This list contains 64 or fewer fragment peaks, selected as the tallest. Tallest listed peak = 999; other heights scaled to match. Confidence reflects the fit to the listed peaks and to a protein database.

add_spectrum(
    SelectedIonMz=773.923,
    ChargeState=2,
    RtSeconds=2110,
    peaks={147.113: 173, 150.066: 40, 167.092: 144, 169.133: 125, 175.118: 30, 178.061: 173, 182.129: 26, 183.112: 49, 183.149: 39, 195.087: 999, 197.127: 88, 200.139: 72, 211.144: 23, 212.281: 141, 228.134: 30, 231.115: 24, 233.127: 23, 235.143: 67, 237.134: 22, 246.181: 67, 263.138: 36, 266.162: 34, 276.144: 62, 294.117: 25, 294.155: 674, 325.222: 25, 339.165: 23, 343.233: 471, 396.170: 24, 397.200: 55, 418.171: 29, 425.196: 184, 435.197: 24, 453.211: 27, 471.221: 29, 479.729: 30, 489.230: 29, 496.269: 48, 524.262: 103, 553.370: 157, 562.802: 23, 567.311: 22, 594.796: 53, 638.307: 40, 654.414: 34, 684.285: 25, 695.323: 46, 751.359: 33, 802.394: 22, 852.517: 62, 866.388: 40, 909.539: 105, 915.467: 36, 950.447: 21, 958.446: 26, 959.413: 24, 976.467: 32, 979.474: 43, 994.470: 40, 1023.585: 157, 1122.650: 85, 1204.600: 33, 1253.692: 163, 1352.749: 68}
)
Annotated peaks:
| m/z | ion |
|---|---|
| 147.11 | y1 +K |
| 246.18 | y2 +V |
| 343.23 | y3 +P |
| 553.37 | y5 +PI |
| 654.41 | y6 +T |
| 852.52 | y8 +PT |
| 909.54 | y9 +G |
| 1023.59 | y10 +N |
| 1122.65 | y11 +V |
| 1253.69 | y12 +M |
| 1352.75 | y13 +V |
| 195.09 | b2 +GH |
| 294.16 | b3 +V |
| 425.20 | b4 +M |
| 524.26 | b5 +V |
| 638.31 | b6 +N |
| 695.32 | b7 +G |
| 994.47 | b10 +PTT |
| 325.22 | y3-H2O |
| 276.14 | b3-H2O |
| 339.17 | b7-H2O++ |
| 976.47 | b10-H2O |
| 489.23 | b10-NH3++ |
| 167.09 | a2 |
| 266.16 | a3 |
| 397.20 | a4 |
| 496.27 | a5 |
| 169.13 | internal PV-CO |
| 183.15 | internal PI-CO |
| 197.13 | internal PV |
| 211.14 | internal PI |
| 231.12 | internal VM |
| 237.13 | internal HV |
Candidates, best first:
1. GHVMVNGPTTPIPVK [near certain, 99%]
Modifications: none | Formula: C69H115N19O19S | Backbone bonds with an ion: 11 of 14 | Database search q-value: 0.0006 | Source protein: Pyruvate carboxylase, mitochondrial (PC, P11498) | Residues: 505-519 | Organism: Homo sapiens | Measured neutral mass: 1545.831 Da | Termini: one end was not made by the enzyme | Stretches of unproven order: G1-H2, P8-T9, P11-I12

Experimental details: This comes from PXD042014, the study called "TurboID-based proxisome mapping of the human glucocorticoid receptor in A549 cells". The sample is from Homo sapiens. Conditions of this sample: strain: A549; material: cells; extract: streptavidin pull-down of biotinylated proteins. The proteins had been digested by trypsin. Setup: Q Exactive HF, HCD.